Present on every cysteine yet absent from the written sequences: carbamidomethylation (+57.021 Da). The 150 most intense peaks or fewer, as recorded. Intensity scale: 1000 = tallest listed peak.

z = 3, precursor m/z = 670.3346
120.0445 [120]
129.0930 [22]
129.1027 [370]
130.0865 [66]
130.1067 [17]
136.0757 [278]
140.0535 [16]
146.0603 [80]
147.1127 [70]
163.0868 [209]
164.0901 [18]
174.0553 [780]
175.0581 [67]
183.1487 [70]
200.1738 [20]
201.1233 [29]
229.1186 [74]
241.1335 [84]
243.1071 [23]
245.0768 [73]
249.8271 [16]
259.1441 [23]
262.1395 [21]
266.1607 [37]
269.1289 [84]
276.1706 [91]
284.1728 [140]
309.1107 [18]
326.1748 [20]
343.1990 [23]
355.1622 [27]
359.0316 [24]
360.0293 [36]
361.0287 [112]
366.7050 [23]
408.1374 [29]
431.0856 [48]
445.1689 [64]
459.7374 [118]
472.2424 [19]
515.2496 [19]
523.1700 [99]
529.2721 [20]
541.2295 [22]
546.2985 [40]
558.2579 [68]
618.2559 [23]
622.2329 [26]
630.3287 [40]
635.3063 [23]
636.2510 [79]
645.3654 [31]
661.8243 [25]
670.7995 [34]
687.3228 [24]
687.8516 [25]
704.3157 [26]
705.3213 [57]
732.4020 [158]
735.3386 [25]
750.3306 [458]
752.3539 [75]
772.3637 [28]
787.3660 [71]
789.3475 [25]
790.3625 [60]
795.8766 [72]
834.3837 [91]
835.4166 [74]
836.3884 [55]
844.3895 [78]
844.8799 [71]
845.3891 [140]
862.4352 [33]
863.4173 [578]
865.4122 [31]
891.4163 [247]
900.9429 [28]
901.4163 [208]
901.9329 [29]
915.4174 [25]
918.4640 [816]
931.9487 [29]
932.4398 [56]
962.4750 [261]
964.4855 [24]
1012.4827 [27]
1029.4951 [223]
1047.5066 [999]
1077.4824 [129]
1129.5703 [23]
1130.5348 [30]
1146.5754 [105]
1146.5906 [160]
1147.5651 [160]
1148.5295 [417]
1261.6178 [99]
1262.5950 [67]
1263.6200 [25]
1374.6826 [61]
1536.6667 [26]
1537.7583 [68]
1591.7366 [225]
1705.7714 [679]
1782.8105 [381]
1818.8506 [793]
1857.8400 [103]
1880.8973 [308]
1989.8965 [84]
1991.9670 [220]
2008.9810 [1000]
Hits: {"KVDEYDIVEGESVRQDK": "99%"}
Modified residues: none
Chemical formula: C85H137N23O33
Precursor mass error: +3.5 ppm
Explained intensity: 53%
Bond coverage: 15 of 16
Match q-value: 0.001
Protein match: Uncharacterized protein LOC113504712 (LOC113504712, A0A7E5WQB0)
Position in protein: 94-110
Protein's organism: Trichoplusia ni
Stretches of unproven order: R14-Q15
Interpreted peaks:
- 147.1127: y1
- 262.1395: y2
- 546.2985: y4
- 645.3654: y5
- 732.4020: y6
- 366.7050: y6++
- 918.4640: y8
- 459.7374: y8++
- 1047.5066: y9
- 1146.5754: y10
- 630.3287: y11++
- 1374.6826: y12
- 687.8516: y12++
- 1537.7583: y13
- 891.4163: y15++
- 1880.8973: y16
- 343.1990: b3
- 472.2424: b4
- 635.3063: b5
- 750.3306: b6
- 863.4173: b7
- 962.4750: b8
- 1148.5295: b10
- 931.9487: b16++
- 129.1027: y1-H2O
- 130.0865: y1-NH3
- 529.2721: y4-NH3
- 1029.4951: y9-H2O
- 515.2496: y9-H2O++
- 1129.5703: y10-NH3
- 932.4398: y16-NH3++
- 326.1748: b3-NH3
- 845.3891: b7-H2O
- 1130.5348: b10-H2O
- 865.4122: b15-H2O++
- 200.1738: a2
- 835.4166: a7
- 2008.9810: prec
- 201.1233: DI-CO internal
- 229.1186: DI internal
- 245.0768: DE internal
- 408.1374: DEY internal
- 523.1700: DEYD internal
- 136.0757: imm. Y
- 130.1067: y1-H2O isotope

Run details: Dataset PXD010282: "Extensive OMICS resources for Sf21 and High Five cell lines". Species in the dataset: Spodoptera frugiperda and Trichoplusia ni. Experimental condition: strain: High Five; material: cells; extract: tryptic peptides, high pH reversed-phase prefractionated; method: MaxQuant Andromeda peak list, HCD FTMS. The digestion used trypsin. These are deconvoluted peaks, so an ion of higher charge, the precursor included, can appear at its 1+ m/z.